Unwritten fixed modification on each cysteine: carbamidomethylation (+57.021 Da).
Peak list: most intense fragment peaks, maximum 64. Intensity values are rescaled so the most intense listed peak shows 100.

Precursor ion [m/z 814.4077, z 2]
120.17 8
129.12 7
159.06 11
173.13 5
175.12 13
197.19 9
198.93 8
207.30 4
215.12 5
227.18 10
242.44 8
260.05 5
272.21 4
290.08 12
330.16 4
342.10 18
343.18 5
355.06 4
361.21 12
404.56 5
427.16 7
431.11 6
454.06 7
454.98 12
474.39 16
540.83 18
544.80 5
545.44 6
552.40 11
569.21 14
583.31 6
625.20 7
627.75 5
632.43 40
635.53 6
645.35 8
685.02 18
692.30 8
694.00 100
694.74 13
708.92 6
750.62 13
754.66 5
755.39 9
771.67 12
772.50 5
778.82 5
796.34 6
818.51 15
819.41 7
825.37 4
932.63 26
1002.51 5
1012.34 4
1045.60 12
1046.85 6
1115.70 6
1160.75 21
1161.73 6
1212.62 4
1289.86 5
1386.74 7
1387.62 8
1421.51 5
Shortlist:
1. GALPEDLNWSALADR (confidence 99%)
Formula: C71H110N20O24 | Error: +0.4 ppm | Intensity explained: 55% | Backbone bonds with an ion: 13 of 14
Ions assigned: [(175.12, "y1"), (290.08, "y2"), (361.21, "y3"), (474.39, "y4"), (545.44, "y5"), (632.43, "y6"), (818.51, "y7"), (932.63, "y8"), (1045.60, "y9"), (1160.75, "y10"), (1289.86, "y11"), (645.35, "y11(2+)"), (1386.74, "y12"), (694.00, "y12(2+)"), (750.62, "y13(2+)"), (129.12, "b2"), (242.44, "b3"), (583.31, "b6"), (272.21, "y2-H2O"), (685.02, "y12-H2O(2+)"), (159.06, "imm W"), (819.41, "y7 iso1"), (1161.73, "y10 iso1")]

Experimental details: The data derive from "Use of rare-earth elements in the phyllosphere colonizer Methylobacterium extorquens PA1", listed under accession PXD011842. Derived from Methylorubrum extorquens PA1. Conditions of this sample: strain: PA1; material: bacterial cells. Digestion of the proteins employed trypsin. Peptides were fragmented with HCD and the spectra were recorded on Orbitrap Fusion. Fragment tolerance: 0.5 m/z.